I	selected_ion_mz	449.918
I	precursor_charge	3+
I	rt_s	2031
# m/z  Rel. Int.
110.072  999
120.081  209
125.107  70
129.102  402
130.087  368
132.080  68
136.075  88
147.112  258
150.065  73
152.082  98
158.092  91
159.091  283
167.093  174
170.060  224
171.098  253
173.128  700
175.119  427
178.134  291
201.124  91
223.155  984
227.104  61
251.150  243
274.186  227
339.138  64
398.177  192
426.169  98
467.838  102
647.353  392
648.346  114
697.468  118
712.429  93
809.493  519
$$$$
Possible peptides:
1) LSGSGHPPLVEVR, 90%
Elemental formula: C59H98N18O18
Monoisotopic mass: 1346.7306 Da
Explained intensity: 38%
Backbone bonds with an ion: 5 of 12
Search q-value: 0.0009
Precursor neutral mass: 1346.732 Da
Explained peaks: y1 at 175.119, y2 at 274.186, y6 at 712.429, y7 at 809.493, b2 at 201.124, y1-17 at 158.092, a2 at 173.128, immonium H at 110.072

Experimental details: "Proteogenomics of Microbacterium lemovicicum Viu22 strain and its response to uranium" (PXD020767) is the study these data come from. Species of origin: Microbacterium sp. LEw-1055. Sample details: strain: Viu22. For digestion, trypsin was used. What were the spectra measured on? Q Exactive HF.